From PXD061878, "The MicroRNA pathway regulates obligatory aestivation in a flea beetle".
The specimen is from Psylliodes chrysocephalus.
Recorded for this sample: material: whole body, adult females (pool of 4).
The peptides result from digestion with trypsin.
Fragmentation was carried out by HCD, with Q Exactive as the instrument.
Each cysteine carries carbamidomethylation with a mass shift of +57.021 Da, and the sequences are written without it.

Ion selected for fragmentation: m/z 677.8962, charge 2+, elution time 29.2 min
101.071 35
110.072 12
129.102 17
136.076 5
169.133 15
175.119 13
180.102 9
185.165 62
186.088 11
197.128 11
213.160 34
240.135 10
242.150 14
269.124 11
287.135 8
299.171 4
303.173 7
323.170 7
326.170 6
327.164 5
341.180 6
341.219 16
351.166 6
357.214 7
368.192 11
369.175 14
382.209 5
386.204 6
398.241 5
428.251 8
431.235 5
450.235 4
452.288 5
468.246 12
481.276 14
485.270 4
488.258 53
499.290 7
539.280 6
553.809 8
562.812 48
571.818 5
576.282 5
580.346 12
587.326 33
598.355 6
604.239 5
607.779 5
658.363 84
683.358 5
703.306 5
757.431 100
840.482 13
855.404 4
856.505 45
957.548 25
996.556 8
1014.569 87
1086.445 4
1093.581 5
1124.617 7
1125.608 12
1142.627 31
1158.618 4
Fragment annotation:
175.119 y1 +R
431.235 y4 +QGA
488.258 y5 +G
587.326 y6 +V
658.363 y7 +A
757.431 y8 +V
856.505 y9 +V
957.548 y10 +T
1014.569 y11 +G
1142.627 y12 +Q
571.818 y12 2+
213.160 b2 +VL
341.219 b3 +Q
398.241 b4 +G
499.290 b5 +T
598.355 b6 +V
996.556 y11-H2O
1124.617 y12-H2O
1125.608 y12-NH3
562.812 y12-H2O 2+
481.276 b5-H2O
580.346 b6-H2O
185.165 a2
186.088 int QG
242.150 int LQ
269.124 int QGT-H2O
287.135 int QGT
299.171 int LQG
357.214 int GTVV
386.204 int QGTV
101.071 imm(Q)
Peptide matches:
1. VLQGTVVAVGQGAR (confidence 0.99)
Explained intensity: 76%
Source protein: 10 kDa heat shock protein, mitochondrial (PSYICH_LOCUS6026, A0A9P0CV72)
Residues: 40-53
Observed mass: 1353.778 Da